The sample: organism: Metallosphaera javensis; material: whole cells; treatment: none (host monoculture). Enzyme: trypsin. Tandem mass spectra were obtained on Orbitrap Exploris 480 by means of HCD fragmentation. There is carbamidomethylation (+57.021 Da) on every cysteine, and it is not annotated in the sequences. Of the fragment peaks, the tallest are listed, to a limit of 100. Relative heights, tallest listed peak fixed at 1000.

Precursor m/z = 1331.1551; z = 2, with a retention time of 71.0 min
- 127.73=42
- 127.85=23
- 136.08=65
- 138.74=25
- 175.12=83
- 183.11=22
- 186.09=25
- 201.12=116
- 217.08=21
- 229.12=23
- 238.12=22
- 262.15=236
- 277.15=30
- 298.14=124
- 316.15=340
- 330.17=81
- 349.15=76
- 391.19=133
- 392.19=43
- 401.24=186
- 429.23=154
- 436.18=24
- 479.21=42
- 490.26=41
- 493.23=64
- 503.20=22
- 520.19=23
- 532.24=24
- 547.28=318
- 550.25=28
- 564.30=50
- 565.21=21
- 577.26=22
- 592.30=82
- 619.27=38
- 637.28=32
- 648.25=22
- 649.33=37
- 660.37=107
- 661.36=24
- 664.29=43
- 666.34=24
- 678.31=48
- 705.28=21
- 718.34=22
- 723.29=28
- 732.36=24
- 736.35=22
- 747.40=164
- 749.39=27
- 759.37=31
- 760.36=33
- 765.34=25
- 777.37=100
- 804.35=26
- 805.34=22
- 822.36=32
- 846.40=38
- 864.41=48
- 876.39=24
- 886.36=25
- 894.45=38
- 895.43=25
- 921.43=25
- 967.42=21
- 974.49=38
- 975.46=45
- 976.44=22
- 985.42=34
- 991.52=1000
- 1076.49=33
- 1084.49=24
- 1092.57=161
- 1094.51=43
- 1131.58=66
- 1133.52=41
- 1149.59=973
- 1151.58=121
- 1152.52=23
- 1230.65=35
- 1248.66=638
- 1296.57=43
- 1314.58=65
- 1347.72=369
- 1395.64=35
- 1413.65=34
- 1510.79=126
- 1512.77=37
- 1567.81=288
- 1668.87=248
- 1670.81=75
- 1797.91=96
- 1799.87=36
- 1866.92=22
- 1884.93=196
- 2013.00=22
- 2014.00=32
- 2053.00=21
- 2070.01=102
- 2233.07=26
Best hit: VTDIYGQSETGYVVGTPFSLGVESR (0.99)
Calculated monoisotopic mass: 2660.2970 Da
Matched intensity: 82%
Bonds covered: 21 of 24
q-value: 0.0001
Ion assignments:
175.12  y1
262.15  y2
391.19  y3
490.26  y4
547.28  y5
747.40  y7
991.52  y9
1092.57  y10
1149.59  y11
1248.66  y12
1347.72  y13
1510.79  y14
1567.81  y15
1668.87  y16
1797.91  y17
1884.93  y18
2013.00  y19
2070.01  y20
2233.07  y21
201.12  b2
316.15  b3
429.23  b4
592.30  b5
777.37  b7
864.41  b8
1314.58  b12
1413.65  b13
974.49  y9-NH3
1131.58  y11-H2O
1230.65  y12-H2O
1866.92  y18-H2O
2053.00  y20-NH3
183.11  b2-H2O
298.14  b3-H2O
759.37  b7-H2O
760.36  b7-NH3
846.40  b8-H2O
1076.49  b10-H2O
1133.52  b11-H2O
1296.57  b12-H2O
1395.64  b13-H2O
401.24  a4
564.30  a5
186.09  internal GQ
217.08  internal TD
229.12  internal DI
277.15  internal IY
330.17  internal TDI
349.15  internal YGQ
436.18  internal YGQS
493.23  internal TDIY
136.08  immonium Y
2014.00  y19 isotope